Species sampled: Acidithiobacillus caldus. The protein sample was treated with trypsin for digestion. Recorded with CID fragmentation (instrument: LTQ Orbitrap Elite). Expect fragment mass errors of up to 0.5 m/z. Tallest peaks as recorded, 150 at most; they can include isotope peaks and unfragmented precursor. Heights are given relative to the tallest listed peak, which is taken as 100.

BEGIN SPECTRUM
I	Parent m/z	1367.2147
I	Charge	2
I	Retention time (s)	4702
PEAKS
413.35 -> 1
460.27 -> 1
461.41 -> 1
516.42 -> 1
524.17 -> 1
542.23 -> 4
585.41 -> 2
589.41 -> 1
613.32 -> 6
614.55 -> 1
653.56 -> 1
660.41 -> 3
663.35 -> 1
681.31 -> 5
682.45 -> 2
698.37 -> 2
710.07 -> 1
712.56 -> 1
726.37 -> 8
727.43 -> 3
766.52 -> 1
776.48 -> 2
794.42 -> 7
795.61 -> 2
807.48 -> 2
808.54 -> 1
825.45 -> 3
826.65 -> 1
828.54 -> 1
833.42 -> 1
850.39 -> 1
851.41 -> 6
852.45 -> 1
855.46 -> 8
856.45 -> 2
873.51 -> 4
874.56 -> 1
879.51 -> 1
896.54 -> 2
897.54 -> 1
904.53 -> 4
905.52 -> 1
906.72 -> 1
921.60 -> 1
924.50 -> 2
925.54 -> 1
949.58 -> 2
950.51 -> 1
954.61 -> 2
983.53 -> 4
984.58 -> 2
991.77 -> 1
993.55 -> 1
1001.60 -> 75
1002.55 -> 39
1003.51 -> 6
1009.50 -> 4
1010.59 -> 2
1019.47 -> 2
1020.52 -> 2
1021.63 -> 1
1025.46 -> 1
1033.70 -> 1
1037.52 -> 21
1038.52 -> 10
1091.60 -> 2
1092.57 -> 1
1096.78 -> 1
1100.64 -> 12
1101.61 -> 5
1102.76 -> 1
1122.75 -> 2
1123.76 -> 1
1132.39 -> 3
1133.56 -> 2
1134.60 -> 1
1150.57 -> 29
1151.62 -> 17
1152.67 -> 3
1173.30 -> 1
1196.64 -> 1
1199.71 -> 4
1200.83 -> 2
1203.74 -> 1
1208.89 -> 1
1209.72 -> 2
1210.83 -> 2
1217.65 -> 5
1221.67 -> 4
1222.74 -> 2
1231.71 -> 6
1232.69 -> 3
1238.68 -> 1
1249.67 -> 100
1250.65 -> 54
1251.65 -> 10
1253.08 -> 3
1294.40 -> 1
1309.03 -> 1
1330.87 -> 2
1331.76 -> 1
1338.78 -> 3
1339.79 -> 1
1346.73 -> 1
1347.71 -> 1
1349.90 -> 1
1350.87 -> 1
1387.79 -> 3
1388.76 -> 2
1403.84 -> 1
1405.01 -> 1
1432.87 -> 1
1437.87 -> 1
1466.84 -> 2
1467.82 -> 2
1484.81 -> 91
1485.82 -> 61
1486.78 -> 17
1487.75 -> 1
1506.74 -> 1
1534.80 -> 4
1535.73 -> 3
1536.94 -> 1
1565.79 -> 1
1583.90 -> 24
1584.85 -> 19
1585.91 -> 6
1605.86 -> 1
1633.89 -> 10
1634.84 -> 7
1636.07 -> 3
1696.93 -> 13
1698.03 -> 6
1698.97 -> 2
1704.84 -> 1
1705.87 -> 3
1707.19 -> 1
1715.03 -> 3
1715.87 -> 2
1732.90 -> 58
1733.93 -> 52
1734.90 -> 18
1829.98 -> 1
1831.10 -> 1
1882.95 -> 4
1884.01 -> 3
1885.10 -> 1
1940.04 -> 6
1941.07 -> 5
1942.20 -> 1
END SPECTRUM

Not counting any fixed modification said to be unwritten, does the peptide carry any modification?
No modification to report.

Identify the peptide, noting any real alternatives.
{"ASAAHGGELGWIVPGMVVPPFAEAIEK": "almost certain, 99%"}

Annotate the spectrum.
* 1249.67 = b13
* 1484.81 = y14
* 1001.60 = y9
* 1485.82 = y14 iso1
* 1732.90 = b18
* 1250.65 = b13 iso1
* 1733.93 = b18 iso1
* 1002.55 = y9 iso1
* 1150.57 = b12
* 1583.90 = y15
* 1037.52 = b11
* 1584.85 = y15 iso1
* 1151.62 = b12 iso1
* 1696.93 = y16
* 1100.64 = y10
* 1038.52 = b11 iso1
* 1633.89 = b17
* 1634.84 = b17 iso1
* 794.42 = b9
* 1231.71 = b13-H2O
* 851.41 = b10
* 1698.03 = y16 iso1
* 1940.04 = y18
* 1941.07 = y18 iso1
* 1101.61 = y10 iso1
* 681.31 = b8
* 1009.50 = a11
* 1199.71 = y11
* 983.53 = y9-H2O
* 1221.67 = a13
* 1534.80 = b16
* 904.53 = y8
* 1882.95 = y17
* 1884.01 = y17 iso1
* 1232.69 = b13-H2O iso1
* 660.41 = y6
* 1387.79 = y13
* 1535.73 = b16 iso1
* 1715.03 = b18-H2O
* 1466.84 = y14-H2O
* 1020.52 = b11-NH3
* 1091.60 = y20^2
* 1388.76 = y13 iso1
* 1200.83 = y11 iso1
* 795.61 = b9 iso1
* 1715.87 = b18-H2O iso1
* 682.45 = b8 iso1
* 905.52 = y8 iso1
* 1021.63 = b11-NH3 iso1
* 852.45 = b10 iso1

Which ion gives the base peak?
The peak at m/z 1249.67 is the ion b13, which here means the first 13 residues (ASAAHGGELGWIV), charge 1+.

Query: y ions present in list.
y6, y8, y9, y10, y11, y13, y14, y15, y16, y17, y18 and y20.